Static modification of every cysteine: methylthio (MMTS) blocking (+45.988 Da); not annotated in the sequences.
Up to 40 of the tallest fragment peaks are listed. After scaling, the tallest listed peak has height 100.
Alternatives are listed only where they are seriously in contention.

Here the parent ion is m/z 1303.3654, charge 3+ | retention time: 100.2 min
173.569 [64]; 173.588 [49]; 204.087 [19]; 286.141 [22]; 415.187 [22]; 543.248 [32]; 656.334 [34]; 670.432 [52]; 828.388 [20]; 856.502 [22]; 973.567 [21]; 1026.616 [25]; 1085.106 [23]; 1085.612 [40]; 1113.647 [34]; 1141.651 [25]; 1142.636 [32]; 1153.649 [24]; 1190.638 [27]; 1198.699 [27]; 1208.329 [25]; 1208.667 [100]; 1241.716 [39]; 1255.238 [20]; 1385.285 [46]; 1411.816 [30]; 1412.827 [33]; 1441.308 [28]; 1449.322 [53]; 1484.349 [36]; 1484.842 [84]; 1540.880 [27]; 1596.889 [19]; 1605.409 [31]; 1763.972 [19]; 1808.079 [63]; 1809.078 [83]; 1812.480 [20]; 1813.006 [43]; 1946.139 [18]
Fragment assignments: b3 286.141, int PSTE 415.187, int PSTEQ 543.248, int PSTEQL 656.334, y6 670.432, b8 828.388, y7 856.502, y9 1026.616, y20^2 1085.106, y20^2+i 1085.612, y10 1113.647, y21^2 1141.651, y33^3 1208.329, y33^3+i 1208.667, y11 1241.716, y13 1411.816, y13+i 1412.827, y27^2 1484.349, y27^2+i 1484.842, y28^2 1540.880, y17 1808.079, y17+i 1809.078
Candidate: GDIPSTEQLAQEMLIISHHPSLVAVQSGLWPALLTR
Est. probability: 90%
Modifications: none
Elemental formula: C175H283N47O52S
Monoisotopic mass: 3907.0666 Da
Cleavages seen: 12 of 35
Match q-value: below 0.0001
Taxon: Mus musculus
Neutral mass: 3907.074 Da

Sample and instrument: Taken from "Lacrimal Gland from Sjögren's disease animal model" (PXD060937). Organism(s): Mus musculus. Conditions of this sample: material: lacrimal gland; strain: NOR/LtJ (NOD-derived); health: Sjögren's disease model (dry eye); time: 38 weeks of age; extract: urea lysate, S-Trap tryptic digest. Proteolytic enzyme: trypsin. Instrument = Orbitrap Fusion ETD; fragmentation = HCD.